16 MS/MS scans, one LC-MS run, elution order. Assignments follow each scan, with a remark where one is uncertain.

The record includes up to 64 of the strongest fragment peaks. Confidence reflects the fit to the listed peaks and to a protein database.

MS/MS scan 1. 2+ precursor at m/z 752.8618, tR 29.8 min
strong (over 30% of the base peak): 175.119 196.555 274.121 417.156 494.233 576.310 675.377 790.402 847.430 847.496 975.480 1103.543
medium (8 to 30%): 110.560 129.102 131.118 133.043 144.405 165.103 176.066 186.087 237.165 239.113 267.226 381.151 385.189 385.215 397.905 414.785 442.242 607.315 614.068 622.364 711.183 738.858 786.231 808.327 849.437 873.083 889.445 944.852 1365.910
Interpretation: IC[+57.0215]QGAQGDVNSSLR
Confidence: high, 99%
Identified fragments: 133.043 is Imm-C(cam) | 175.119 is y1 | 274.121 is b2 | 417.156 is internal C[+57.0215]QGA | 576.310 is y5 | 675.377 is y6 | 790.402 is y7 | 847.430 is y8 | 975.480 is y9 | 1103.543 is y11

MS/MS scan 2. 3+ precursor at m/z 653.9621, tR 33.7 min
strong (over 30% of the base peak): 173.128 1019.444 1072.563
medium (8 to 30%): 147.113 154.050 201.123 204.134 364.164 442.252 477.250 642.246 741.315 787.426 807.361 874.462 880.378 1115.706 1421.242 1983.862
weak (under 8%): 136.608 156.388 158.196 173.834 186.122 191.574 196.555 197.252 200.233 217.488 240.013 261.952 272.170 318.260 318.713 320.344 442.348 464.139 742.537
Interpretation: TVSSQSDHVPDGASDLC[+57.0215]GK
Confidence: fairly high, 90%
Identified fragments: 147.113 is y1 | 173.128 is a2 | 186.122 is y2-H2O | 201.123 is b2 | 204.134 is y2 | 364.164 is y3 | 477.250 is y4 | 807.361 is y8 | 880.378 is y17^2 | 1019.444 is y10

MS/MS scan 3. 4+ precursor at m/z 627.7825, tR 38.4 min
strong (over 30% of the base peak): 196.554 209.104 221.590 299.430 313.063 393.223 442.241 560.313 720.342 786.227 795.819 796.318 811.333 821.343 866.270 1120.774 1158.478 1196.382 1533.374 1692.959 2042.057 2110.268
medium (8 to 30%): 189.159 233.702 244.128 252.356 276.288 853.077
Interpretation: HAALGENNC[+57.0215]GHGEDAGVVC[+57.0215]SANIR
Confidence: low, 60%
Identified fragments: 209.104 is b2 | 393.223 is b4 | 560.313 is y5 | 720.342 is y6 | 795.819 is b16^2 | 796.318 is b16^2 iso1

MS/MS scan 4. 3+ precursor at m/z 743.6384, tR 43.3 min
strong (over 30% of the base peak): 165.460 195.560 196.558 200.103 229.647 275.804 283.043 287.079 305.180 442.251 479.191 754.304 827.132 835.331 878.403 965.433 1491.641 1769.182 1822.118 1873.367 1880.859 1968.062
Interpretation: AAGSC[+57.0215]LYDEC[+57.0215]HSLNGC[+57.0215]ETGK
Confidence: fairly high, 90%
Identified fragments: 200.103 is b3 | 305.180 is y3 | 835.331 is y14^2 | 878.403 is y8 | 965.433 is y9

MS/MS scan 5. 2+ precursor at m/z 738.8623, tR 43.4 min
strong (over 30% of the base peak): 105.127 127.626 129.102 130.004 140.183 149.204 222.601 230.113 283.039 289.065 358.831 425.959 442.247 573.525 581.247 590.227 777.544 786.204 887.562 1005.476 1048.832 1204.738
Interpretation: TAGLEGDEAAAAVSSK
Confidence: low, 60%
Identified fragments: 129.102 is y1-H2O | 230.113 is b3 | 1005.476 is y11

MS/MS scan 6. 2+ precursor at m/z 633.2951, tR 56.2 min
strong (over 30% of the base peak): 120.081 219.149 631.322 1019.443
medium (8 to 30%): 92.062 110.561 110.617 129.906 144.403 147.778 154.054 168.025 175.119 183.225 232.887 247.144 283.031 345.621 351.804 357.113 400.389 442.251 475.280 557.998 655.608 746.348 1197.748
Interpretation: FVGDTDPVMER
Confidence: fairly high, 90%
Identified fragments: 120.081 is Imm-F | 175.119 is y1 | 219.149 is a2 | 247.144 is b2 | 631.322 is y5 | 746.348 is y6 | 1019.443 is y9

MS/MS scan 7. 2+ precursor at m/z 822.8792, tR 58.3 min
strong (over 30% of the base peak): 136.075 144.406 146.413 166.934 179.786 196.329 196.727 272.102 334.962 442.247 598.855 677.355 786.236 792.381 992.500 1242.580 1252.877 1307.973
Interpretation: YSC[+57.0215]ELTVDTNTVSR
Confidence: low, 60%
Identified fragments: 136.075 is Imm-Y | 677.355 is y6 | 792.381 is y7 | 992.500 is y9

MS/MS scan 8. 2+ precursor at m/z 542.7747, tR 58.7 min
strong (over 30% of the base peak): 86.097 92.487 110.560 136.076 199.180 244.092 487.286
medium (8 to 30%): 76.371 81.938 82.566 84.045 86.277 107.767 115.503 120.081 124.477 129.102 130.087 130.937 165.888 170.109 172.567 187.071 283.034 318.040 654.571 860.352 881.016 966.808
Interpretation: ADGAPWPSVGK
Confidence: fairly high, 90%
Identified fragments: 129.102 is y1-H2O | 130.087 is y1-NH3 | 187.071 is b2 | 244.092 is b3 | 487.286 is y5

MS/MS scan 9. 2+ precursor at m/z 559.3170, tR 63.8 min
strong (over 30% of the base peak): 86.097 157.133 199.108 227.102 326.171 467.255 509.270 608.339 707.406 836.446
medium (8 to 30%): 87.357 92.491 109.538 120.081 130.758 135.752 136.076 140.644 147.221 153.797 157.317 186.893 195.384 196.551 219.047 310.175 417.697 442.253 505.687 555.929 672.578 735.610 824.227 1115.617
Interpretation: AIPEVVAQYK
Confidence: high, 99%
Identified fragments: 86.097 is Imm-L/I | 136.076 is Imm-Y | 157.133 is a2 | 199.108 is internal PE-CO | 227.102 is internal PE | 310.175 is y2 | 326.171 is internal PEV | 467.255 is y8^2 | 509.270 is y4 | 608.339 is y5 | 707.406 is y6 | 836.446 is y7

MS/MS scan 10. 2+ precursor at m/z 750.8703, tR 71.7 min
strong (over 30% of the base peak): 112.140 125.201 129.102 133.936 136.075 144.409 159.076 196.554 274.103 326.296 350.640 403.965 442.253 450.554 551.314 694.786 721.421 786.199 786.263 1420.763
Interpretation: ASDYTNQGLQYLK
Confidence: fairly high, 90%
Identified fragments: 129.102 is y1-H2O | 136.075 is Imm-Y | 159.076 is b2 | 274.103 is b3 | 551.314 is y4 | 721.421 is y6

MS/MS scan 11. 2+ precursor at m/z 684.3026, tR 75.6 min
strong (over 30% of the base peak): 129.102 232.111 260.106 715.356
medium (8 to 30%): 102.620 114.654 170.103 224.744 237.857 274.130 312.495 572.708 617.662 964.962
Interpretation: C[+57.0215]VFDMPVENEK
Confidence: low, 60%
Identified fragments: 129.102 is y1-H2O | 232.111 is a2 | 260.106 is b2 | 715.356 is y6

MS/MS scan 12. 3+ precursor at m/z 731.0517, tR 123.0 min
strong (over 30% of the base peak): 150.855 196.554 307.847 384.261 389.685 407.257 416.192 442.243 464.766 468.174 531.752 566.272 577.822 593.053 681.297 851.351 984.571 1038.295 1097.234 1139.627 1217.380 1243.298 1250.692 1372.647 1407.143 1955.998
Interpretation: DFRFDPSLTQPSVIVQDVK
Confidence: low, 60%
Identified fragments: 389.685 is b6^2 | 531.752 is b9-NH3^2 | 566.272 is b4 | 681.297 is b5 | 984.571 is y9

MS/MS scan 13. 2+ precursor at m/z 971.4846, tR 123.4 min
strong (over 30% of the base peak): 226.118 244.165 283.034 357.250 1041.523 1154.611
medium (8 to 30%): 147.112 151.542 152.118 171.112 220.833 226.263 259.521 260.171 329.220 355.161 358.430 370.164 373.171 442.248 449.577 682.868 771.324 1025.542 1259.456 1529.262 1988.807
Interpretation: IGSVEGNMIFEGTSYLPK
Confidence: fairly high, 90%
Identified fragments: 147.112 is y1 | 171.112 is b2 | 244.165 is y2 | 357.250 is y3 | 373.171 is internal GSVE | 1041.523 is y9 | 1154.611 is y10

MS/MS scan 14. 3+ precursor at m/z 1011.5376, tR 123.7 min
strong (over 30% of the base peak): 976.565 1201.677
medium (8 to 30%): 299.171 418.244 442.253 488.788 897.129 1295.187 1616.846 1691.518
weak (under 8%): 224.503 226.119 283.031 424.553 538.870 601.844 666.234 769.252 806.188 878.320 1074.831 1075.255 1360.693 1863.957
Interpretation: VAQFGGPSVLTLC[+57.0215]SDVTVPQPGHGQVLIR
Confidence: low, 60%
Identified fragments: 226.119 is internal PQ | 299.171 is b3 | 488.788 is y9^2 | 976.565 is y9 | 1201.677 is y11

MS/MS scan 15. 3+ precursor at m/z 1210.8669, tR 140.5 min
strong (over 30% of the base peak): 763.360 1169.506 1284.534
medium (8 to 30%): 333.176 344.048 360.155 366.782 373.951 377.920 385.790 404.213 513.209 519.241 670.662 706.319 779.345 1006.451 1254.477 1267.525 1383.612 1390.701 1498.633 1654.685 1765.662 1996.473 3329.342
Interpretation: SFPNPYPNWDQGVLTSNSGADVDYNEPFDAEGK
Confidence: fairly high, 90%
Identified fragments: 333.176 is y3 | 360.155 is internal PFD | 404.213 is y4 | 513.209 is internal PNWD | 519.241 is y5 | 706.319 is b6 | 763.360 is y7 | 1006.451 is y9 | 1169.506 is y10 | 1284.534 is y11 | 1383.612 is y12 | 1498.633 is y13

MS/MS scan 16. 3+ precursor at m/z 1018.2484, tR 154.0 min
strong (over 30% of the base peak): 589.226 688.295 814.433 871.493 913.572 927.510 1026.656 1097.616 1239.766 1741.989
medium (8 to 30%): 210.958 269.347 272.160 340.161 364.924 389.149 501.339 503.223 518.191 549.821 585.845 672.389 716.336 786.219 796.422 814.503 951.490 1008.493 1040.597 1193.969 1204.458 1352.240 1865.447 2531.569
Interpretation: LPGTATTATLIGLTPGANYNVIVEALLGALK
Confidence: fairly high, 90%
Identified fragments: 272.160 is internal GLT | 340.161 is internal PGAN | 501.339 is y5 | 503.223 is internal PGANY | 796.422 is b9-H2O | 814.433 is b9 | 814.503 is y8 | 871.493 is y17^2 | 913.572 is y9 | 927.510 is b10 | 1026.656 is y10 | 1040.597 is b11 | 1097.616 is b12 | 1239.766 is y12 | 1741.989 is y17

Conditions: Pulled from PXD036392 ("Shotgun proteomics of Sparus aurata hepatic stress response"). The sample was obtained from Sparus aurata. Sample conditions: material: liver; trial: net handling; time: 45 days. Digestion was done with trypsin. The instrument used was Q Exactive.